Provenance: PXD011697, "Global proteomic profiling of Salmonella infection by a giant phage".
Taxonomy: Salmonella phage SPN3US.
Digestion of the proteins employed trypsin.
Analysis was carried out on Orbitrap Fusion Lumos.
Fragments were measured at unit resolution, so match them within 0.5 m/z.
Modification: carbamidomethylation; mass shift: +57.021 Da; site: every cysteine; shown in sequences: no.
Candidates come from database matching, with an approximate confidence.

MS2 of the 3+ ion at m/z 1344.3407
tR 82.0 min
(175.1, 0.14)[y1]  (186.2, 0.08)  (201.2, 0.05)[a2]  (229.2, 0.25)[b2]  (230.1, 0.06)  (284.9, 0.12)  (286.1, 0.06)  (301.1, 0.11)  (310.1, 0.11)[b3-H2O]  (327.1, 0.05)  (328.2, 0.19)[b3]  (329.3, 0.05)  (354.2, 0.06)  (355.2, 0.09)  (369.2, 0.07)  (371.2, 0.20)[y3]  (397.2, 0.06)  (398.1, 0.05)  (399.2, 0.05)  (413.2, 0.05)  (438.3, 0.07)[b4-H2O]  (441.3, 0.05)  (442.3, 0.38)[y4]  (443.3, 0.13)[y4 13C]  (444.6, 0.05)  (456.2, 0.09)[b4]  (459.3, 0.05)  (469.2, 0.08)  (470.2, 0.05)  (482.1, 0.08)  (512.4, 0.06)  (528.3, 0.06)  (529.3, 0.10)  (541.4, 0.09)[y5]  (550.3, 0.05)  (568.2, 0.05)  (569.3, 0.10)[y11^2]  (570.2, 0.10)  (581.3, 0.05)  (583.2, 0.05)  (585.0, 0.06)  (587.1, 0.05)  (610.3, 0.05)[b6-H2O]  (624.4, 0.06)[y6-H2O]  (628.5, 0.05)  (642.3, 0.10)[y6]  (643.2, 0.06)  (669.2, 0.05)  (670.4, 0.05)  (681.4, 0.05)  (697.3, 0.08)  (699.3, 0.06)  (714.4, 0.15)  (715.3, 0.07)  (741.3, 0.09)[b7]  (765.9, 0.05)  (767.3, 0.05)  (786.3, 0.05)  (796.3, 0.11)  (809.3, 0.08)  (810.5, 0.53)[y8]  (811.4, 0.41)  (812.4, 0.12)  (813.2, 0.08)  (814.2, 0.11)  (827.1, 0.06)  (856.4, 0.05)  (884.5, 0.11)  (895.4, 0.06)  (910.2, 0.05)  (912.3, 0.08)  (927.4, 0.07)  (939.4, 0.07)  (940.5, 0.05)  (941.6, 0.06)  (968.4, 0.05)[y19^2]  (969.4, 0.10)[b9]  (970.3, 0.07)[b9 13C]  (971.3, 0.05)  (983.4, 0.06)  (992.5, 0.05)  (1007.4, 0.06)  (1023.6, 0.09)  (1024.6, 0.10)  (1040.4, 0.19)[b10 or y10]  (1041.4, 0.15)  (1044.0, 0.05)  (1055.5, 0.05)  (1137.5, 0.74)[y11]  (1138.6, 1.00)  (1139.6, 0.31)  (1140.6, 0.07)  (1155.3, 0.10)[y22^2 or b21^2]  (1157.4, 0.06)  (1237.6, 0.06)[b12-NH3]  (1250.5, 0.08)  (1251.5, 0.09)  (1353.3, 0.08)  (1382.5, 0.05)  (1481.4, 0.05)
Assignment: VEVQGDLNNALTQNPEQMNNVAVNSTLPTEPATVAPVR, very high
Mods: none
Calculated monoisotopic mass: 4030.0066 Da
Error: -1.6 ppm
Bonds covered: 13 of 37
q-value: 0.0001
Residues whose order the peaks leave open: V1-E2, G5-L7, A10-N19, N20-L27, P28-E30, P31-A32, P36-V37